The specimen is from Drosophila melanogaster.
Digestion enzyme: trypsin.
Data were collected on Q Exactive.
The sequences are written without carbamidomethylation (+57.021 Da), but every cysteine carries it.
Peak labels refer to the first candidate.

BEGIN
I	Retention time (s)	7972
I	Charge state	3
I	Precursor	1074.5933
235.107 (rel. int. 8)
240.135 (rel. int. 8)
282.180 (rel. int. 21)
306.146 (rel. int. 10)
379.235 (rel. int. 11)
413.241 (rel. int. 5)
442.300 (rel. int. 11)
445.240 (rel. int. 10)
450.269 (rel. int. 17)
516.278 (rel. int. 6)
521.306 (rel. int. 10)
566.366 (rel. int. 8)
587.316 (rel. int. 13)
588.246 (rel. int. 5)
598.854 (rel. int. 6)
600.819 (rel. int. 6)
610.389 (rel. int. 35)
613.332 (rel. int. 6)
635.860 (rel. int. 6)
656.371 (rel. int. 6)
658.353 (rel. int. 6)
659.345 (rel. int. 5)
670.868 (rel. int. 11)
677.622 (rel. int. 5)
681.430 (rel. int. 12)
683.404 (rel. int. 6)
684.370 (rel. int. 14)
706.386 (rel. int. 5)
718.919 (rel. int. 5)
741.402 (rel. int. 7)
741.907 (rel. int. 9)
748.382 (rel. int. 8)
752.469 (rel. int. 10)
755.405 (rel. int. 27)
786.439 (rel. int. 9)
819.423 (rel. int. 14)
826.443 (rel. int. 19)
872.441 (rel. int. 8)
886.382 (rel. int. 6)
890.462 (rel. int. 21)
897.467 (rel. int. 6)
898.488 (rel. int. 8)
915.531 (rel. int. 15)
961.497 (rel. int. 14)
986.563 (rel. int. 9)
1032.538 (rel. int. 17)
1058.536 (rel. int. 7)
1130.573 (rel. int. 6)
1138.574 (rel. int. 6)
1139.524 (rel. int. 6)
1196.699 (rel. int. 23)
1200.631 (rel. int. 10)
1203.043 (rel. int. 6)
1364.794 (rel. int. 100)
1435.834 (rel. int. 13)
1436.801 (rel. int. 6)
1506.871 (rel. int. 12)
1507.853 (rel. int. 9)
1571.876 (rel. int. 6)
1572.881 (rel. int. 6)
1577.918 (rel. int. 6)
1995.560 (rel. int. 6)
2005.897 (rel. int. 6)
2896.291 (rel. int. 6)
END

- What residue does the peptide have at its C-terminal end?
  Lysine, written K.

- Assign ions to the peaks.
  235.107 -> int. YA; 240.135 -> b3; 282.180 -> int. APL; 306.146 -> int. YAA; 379.235 -> int. PAPL; 413.241 -> int. PLTT; 442.300 -> y4; 450.269 -> int. PAPLA; 516.278 -> int. PLAYA; 587.316 -> int. PLAYAA; 598.854 -> y12++; 610.389 -> y6; 613.332 -> int. PAPLAY; 656.371 -> b7; 681.430 -> y7; 752.469 -> y8; 819.423 -> b8; 872.441 -> b9-H2O; 890.462 -> b9; 898.488 -> y9-NH3; 915.531 -> y9; 961.497 -> b10; 986.563 -> y10; 1032.538 -> b11; 1196.699 -> y12; 1200.631 -> b13; 1364.794 -> y14; 1435.834 -> y15; 1506.871 -> y16; 1577.918 -> y17

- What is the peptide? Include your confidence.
  AAPLTTTYAAAPAPLAYAAAPAPLAYAAPAPVVK
Conf.: confident

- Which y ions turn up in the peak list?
  y4, y6, y7, y8, y9, y10, y12, y14, y15, y16 and y17.